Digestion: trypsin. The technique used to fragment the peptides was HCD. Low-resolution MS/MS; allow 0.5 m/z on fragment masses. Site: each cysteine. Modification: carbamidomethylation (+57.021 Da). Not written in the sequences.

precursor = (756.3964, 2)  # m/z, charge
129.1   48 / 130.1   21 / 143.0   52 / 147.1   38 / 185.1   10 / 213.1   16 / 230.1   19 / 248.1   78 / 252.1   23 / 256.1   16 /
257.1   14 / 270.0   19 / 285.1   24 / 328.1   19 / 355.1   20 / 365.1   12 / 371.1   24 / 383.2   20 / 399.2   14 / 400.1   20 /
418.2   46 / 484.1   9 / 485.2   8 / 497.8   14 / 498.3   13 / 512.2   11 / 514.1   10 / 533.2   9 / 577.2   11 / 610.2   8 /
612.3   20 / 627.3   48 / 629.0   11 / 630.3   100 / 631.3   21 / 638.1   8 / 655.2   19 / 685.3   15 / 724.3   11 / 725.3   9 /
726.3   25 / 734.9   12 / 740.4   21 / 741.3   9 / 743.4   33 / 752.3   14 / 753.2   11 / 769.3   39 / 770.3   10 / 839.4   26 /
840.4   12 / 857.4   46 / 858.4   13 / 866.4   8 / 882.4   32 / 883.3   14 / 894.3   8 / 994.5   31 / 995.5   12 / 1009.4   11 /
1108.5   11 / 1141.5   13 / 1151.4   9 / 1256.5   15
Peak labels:
ion	m/z
y(1)-H2O	129.1
b(1)	143.0
y(1)	147.1
y(2)-H2O	230.1
y(2)	248.1
b(2)	256.1
b(3)	371.1
y(4)	418.2
y(9)^2	497.8
y(5)	533.2
y(6)-H2O	612.3
a(5)	627.3
y(11)^2	629.0
y(6)	630.3
y(6) iso1	631.3
b(5)-NH3	638.1
b(5)	655.2
y(12)^2	685.3
y(7)	743.4
b(6)-NH3	752.3
b(6)	769.3
b(6) iso1	770.3
y(8)-H2O	839.4
y(8)	857.4
y(8) iso1	858.4
b(7)	882.4
b(7) iso1	883.3
y(9)	994.5
y(9) iso1	995.5
y(10)	1141.5
b(10)	1151.4
y(11)	1256.5
Suggested sequence: [Carbamyl]-VLDFHNLPDGITK (90%)
Calculated monoisotopic mass: 1510.7780 Da; Precursor error: +0.2 ppm; Share of listed intensity explained: 66%; Bonds covered: 12 of 12; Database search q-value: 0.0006; Precursor neutral mass: 1510.778 Da; Order not shown by the fragments: none